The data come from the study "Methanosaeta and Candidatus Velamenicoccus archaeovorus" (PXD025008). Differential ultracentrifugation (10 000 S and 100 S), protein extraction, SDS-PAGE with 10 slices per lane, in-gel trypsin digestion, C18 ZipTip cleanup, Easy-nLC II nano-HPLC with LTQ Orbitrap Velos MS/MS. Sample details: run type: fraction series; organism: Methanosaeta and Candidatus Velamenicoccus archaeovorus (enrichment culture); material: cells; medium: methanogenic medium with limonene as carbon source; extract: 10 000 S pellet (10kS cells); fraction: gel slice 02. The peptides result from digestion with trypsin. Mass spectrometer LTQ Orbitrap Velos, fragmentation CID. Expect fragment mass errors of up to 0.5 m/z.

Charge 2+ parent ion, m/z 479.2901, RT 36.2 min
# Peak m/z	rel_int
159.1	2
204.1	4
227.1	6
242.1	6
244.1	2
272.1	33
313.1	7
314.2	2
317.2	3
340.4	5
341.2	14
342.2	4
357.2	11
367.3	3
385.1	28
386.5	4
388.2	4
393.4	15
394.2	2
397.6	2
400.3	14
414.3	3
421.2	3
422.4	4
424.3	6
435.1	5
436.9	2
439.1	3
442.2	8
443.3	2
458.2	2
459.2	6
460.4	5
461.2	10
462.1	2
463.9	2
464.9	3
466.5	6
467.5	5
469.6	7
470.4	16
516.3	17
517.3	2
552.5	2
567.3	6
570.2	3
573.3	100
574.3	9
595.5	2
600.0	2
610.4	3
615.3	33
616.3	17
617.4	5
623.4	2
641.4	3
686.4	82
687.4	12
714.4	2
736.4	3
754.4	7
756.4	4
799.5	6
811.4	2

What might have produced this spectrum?
TGILGGAALGK
Confidence in the match: 99%
Close rivals: nothing close

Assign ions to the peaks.
573.3 (y7), 686.4 (y8), 272.1 (b3), 385.1 (b4), 516.3 (y6), 470.4 (prec-H2O²⁺), 400.3 (y9²⁺), 687.4 (y8 isotope), 357.2 (a4), 574.3 (y7 isotope), 442.2 (b5), 754.4 (b9), 424.3 (b5-H2O), 799.5 (y9), 204.1 (y2), 388.2 (y4), 317.2 (y3), 367.3 (b4-H2O), 736.4 (b9-H2O), 641.4 (b8), 811.4 (b10), 517.3 (y6 isotope), 443.3 (b5 isotope), 159.1 (b2), 244.1 (a3), 623.4 (b8-H2O)

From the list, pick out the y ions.
y2, y3, y4, y6, y7, y8 and y9.

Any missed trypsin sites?
Missed cleavages: none.

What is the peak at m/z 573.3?
That's y7 at m/z 573.3, in other words the last 7 residues (GGAALGK), charge 1+.